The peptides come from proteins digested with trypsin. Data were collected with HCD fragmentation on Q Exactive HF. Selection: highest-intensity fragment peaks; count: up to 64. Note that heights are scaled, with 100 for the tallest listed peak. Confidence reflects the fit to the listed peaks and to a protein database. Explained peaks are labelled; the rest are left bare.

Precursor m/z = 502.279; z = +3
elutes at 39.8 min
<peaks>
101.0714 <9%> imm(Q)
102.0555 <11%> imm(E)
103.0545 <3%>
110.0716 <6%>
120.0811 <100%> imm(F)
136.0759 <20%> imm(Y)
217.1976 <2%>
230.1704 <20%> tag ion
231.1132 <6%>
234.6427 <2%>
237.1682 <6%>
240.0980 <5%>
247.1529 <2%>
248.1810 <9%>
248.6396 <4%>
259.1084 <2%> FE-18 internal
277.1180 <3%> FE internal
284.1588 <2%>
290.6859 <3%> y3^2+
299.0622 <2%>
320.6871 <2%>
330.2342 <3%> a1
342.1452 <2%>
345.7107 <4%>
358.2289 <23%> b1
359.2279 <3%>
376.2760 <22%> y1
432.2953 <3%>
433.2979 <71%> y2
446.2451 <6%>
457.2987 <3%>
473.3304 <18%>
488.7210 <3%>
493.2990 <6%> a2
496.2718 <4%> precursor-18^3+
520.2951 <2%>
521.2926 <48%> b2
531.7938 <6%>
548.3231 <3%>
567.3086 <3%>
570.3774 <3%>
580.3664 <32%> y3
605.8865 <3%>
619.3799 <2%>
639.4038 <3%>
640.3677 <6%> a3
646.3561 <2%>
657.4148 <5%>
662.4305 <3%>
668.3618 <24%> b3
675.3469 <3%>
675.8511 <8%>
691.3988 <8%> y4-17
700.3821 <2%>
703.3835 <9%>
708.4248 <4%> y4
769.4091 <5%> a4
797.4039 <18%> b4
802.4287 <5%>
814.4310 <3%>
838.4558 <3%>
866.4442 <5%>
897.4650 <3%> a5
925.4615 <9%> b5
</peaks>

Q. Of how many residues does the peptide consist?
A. 8 residues long.

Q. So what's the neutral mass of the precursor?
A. 1503.815 Da, i.e. (m/z − 1.00728) × 3.

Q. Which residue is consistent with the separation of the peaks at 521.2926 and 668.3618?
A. For a gap of 147.0692, the match is phenylalanine (F), with residue mass 147.0684.

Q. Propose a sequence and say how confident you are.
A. [TMT6plex]-QYFEQFGK[TMT6plex]
Match confidence: very strong

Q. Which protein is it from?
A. Musashi RNA-binding protein 2 (Msi2, A0A8I6GG20), residues 128 to 135 (shared; other genes: 1).